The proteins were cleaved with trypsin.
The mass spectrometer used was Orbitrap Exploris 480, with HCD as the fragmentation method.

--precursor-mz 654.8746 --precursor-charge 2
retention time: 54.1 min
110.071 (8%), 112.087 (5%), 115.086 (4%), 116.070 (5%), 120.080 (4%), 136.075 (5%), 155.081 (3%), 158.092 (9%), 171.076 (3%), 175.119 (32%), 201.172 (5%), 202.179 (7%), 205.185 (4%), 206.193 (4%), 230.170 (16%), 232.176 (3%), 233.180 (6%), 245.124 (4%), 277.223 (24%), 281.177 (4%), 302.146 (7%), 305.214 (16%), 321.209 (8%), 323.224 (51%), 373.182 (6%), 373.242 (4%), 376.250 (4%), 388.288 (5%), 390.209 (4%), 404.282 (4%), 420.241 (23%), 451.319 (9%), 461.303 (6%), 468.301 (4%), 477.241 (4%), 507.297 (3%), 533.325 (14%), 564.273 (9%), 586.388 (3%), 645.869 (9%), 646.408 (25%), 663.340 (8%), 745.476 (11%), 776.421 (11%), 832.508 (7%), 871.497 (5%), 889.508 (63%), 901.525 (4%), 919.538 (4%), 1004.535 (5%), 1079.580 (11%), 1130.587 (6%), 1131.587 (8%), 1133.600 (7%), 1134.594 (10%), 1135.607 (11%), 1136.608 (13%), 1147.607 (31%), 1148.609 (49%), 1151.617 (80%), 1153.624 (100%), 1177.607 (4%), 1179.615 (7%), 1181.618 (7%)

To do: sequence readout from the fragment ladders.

Precursor (2+) at m/z 654.8746: neutral mass 1307.735 Da.

y-ion series, C-terminus onward, starting at 19.018 (water plus a proton):
y1 175.119: +156.101 = R
y 390.209: +215.090 = a gap (could be N + T, or Q + S, in either order)
y 477.241: +87.032 = S
y 564.273: +87.032 = S
y 663.340: +99.067 = V
y 776.421: +113.081 = L/I
y 889.508: +113.087 = L/I
Difference between MH+ and the last y ion: 419.23 = maybe D, after taking off the terminal +304.21

b-ion series, N-terminus onward, starting at 1.007 (a proton):
b1 420.241: +419.234 = maybe D, after taking off the terminal +304.21
b2 533.325: +113.084 = L/I
b3 646.408: +113.083 = L/I
b4 745.476: +99.068 = V
b5 832.508: +87.032 = S
b6 919.538: +87.030 = S

The steps fix {419.234}LLVSS{215.090}R, where a mass stands for residues that they leave open. Mass does not tell L from I, so L stands for either.

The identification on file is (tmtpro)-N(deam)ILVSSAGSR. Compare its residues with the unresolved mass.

(tmtpro)-N(deam) weighs 419.234, for the gap of 419.234.
AGS weighs 215.091, for the gap of 215.090.
Calculated mass 1307.737 Da; observed 1307.735 Da.

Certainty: 0.99
Fragment matches:
* 175.119 = y(1)
* 390.209 = y(4)
* 477.241 = y(5)
* 564.273 = y(6)
* 663.340 = y(7)
* 776.421 = y(8)
* 889.508 = y(9)
* 420.241 = b(1)
* 533.325 = b(2)
* 646.408 = b(3)
* 745.476 = b(4)
* 832.508 = b(5)
* 919.538 = b(6)
* 158.092 = y(1)-NH3
* 245.124 = y(2)-NH3
* 302.146 = y(3)-NH3
* 373.182 = y(4)-NH3
* 871.497 = y(9)-H2O
* 901.525 = b(6)-H2O
* 645.869 = p-H2O²⁺
* 112.087 = imm R-NH3
* 305.214 = intact tag